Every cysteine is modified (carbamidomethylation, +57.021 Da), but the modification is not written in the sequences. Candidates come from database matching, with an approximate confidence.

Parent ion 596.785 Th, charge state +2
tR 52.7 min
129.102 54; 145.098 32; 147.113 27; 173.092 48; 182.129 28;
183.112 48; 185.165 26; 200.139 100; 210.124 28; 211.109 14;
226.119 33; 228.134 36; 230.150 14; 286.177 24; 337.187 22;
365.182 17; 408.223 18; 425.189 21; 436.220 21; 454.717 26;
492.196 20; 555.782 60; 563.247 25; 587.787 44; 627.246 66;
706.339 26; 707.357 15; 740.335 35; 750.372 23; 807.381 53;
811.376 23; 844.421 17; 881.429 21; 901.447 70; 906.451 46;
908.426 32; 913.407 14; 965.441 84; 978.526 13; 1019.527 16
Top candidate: QVGPALSDMM(ox)K
Match confidence: 60%
Lower-ranked matches: QVGPALSDM(ox)MK 25%
Localization is not certain.
Protein match: Tetraspanin (RvY_01190-1, A0A1D1UQ65) | Location: 118-128 | Species: Ramazzottius varieornatus | Observed mass: 1191.555 Da
Fragment assignments (first sequence):
| m/z | ion |
|---|---|
| 129.102 | y1-H2O |
| 147.113 | y1 |
| 200.139 | a2 |
| 210.124 | b2-H2O |
| 211.109 | b2-NH3 |
| 226.119 | internal GPA |
| 228.134 | b2 |
| 230.150 | y2-CH4SO |
| 365.182 | b4-NH3 |
| 425.189 | y3 |
| 436.220 | b5-NH3 |
| 454.717 | y8^2 |
| 563.247 | y5-CH4SO |
| 587.787 | precursor-H2O^2 |
| 627.246 | y5 |
| 740.335 | y6 |
| 750.372 | b8-H2O |
| 811.376 | y7 |
| 844.421 | y8-CH4SO |
| 881.429 | b9-H2O |
| 901.447 | y9-CH4SO |
| 908.426 | y8 |
| 965.441 | y9 |

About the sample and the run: Species listed for the study: Ramazzottius varieornatus and Hypsibius exemplaris. Storage cells from 100 starved adults per replicate isolated in HBSS, filtered (35 µm), processed with iST kit (lysis, trypsin digestion); nanoLC C18 120 min gradient, Orbitrap Exploris 480 with FAIMS (CV -45/-60), DDA HCD. Conditions of this sample: material: storage cells; treatment: starved 48 h. Digestion enzyme: trypsin. Fragmentation was carried out by HCD, with Orbitrap Exploris 480 as the instrument.